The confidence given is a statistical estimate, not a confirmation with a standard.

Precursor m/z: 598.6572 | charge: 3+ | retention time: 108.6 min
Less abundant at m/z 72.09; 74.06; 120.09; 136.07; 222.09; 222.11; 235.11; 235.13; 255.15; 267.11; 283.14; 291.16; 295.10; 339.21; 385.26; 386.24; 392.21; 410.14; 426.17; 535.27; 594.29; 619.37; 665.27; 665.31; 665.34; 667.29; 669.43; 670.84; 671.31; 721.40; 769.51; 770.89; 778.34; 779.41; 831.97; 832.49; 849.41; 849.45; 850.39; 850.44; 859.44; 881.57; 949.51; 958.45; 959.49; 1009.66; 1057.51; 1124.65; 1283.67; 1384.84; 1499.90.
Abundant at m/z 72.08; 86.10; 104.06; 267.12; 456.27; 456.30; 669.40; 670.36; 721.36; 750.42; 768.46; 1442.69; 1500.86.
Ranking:
#1 MYDFLDKLVNVALPR	secure
Elemental formula: C83H132N20O22S; Monoisotopic mass: 1792.9546 Da; Mass error: -2.7 ppm; Explained intensity: 41%; Bond coverage: 11 of 14; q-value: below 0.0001; From protein: Large ribosomal subunit protein uL5 (rplE, A5VLJ3); Protein positions: 97-111; Measured neutral mass: 1792.950 Da; Order not shown by the fragments: N10-V11, L13-R15
Assigned peaks: 72.08 imm. V | 86.10 imm. L/I | 104.06 imm. M | 136.07 imm. Y | 255.15 y2-NH3 | 267.12 a2 | 385.26 y3 | 410.14 b3 | 426.17 YDF internal | 456.30 y4 | 619.37 y11++ | 669.40 y6 | 750.42 y13++ | 768.46 y7 | 831.97 y14++ | 881.57 y8 | 1009.66 y9 | 1124.65 y10 | 1384.84 y12 | 1499.90 y13

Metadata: Conditions of this sample: organism: Lactobacillus reuteri; strain: ATCC 23272; material: cell pellet; time: 60 h growth; medium: MRS broth, anaerobic. Digestion enzyme: trypsin. Instrument | TripleTOF 5600.